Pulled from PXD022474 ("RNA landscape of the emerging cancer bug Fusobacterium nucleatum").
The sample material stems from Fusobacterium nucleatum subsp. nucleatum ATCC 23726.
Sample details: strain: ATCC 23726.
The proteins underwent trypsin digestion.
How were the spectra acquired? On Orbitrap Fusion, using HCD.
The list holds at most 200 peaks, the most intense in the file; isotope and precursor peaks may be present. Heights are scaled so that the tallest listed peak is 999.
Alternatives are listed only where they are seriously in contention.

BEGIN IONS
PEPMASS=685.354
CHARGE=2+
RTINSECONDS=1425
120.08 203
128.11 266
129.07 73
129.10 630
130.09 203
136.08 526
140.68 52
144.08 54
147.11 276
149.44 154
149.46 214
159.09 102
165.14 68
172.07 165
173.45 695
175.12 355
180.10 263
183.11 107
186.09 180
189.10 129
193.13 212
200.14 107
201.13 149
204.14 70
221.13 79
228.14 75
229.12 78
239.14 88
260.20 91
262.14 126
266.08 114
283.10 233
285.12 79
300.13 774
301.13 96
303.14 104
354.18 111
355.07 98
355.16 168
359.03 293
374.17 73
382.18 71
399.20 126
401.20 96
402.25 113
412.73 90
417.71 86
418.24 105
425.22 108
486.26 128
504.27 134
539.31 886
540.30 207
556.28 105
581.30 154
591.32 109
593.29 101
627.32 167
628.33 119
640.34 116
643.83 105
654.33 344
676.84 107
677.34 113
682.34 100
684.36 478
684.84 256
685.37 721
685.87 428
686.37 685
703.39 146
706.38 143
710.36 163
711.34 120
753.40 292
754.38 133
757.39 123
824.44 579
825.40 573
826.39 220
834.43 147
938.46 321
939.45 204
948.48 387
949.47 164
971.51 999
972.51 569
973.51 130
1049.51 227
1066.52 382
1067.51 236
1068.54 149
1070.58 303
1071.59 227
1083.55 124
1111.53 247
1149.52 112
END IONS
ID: NGQVFAVDHGGLR - 0.99
Molecular formula: C59H92N20O18; Bonds covered: 10 of 12; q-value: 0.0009; Species: Fusobacterium nucleatum; Precursor neutral mass: 1368.693 Da; Residues whose order the peaks leave open: G10-L12
Annotated peaks:
y9: 971.51
y5: 539.31
b3: 300.13
y8: 824.44
y9 13C: 972.51
y1: 175.12
y6: 654.33
y10: 1070.58
y7: 753.40
b3-NH3: 283.10
y10 13C: 1071.59
immonium F: 120.08
b2: 172.07
y9 13C2: 973.51
y9^2+: 486.26
b4: 399.20
y12^2+: 628.33
y4: 402.25
y11-NH3^2+: 591.32
prec-NH3^2+: 676.84
b3 13C: 301.13
y8^2+: 412.73
internal GGL: 228.14
b4-NH3: 382.18
a2: 144.08